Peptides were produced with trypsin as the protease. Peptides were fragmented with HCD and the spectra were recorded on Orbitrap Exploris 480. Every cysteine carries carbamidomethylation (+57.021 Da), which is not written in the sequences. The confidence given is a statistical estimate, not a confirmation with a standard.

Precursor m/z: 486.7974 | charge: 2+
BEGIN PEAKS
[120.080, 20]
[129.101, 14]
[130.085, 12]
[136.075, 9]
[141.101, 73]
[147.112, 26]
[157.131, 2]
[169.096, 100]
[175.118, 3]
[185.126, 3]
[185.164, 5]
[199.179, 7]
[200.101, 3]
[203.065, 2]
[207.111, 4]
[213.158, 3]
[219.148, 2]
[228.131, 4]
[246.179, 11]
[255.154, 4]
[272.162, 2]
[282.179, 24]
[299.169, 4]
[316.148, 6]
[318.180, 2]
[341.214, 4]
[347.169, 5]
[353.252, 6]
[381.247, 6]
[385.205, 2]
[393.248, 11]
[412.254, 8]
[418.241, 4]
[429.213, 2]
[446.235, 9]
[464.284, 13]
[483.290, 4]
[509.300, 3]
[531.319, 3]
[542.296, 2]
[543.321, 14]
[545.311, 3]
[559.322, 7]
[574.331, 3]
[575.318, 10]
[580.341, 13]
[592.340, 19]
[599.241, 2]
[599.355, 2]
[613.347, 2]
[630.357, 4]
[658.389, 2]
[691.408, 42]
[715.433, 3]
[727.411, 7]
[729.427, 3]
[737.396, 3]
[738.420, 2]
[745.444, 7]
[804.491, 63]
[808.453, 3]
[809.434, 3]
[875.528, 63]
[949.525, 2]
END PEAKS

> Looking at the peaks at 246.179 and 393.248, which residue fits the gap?
With a residue mass of 147.068, phenylalanine (F) matches the gap of 147.069.

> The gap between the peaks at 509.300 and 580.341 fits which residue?
They sit 71.041 apart, and that matches alanine (A) (residue mass 71.037).

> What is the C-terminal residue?
Lysine, written K.

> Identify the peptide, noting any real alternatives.
PALVQAFVK, probability 0.99

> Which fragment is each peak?
147.112 [y1], 246.179 [y2], 393.248 [y3], 464.284 [y4], 592.340 [y5], 691.408 [y6], 804.491 [y7], 875.528 [y8], 169.096 [b2], 282.179 [b3], 381.247 [b4], 509.300 [b5], 580.341 [b6], 727.411 [b7], 129.101 [y1-H2O], 130.085 [y1-NH3], 575.318 [y5-NH3], 141.101 [a2], 353.252 [a4], 157.131 [internal AL-CO], 185.126 [internal AL], 185.164 [internal LV-CO], 200.101 [internal QA], 213.158 [internal LV], 228.131 [internal VQ], 299.169 [internal VQA], 318.180 [internal AFV], 341.214 [internal LVQ], 347.169 [internal QAF], 412.254 [internal ALVQ], 446.235 [internal VQAF], 120.080 [immonium F]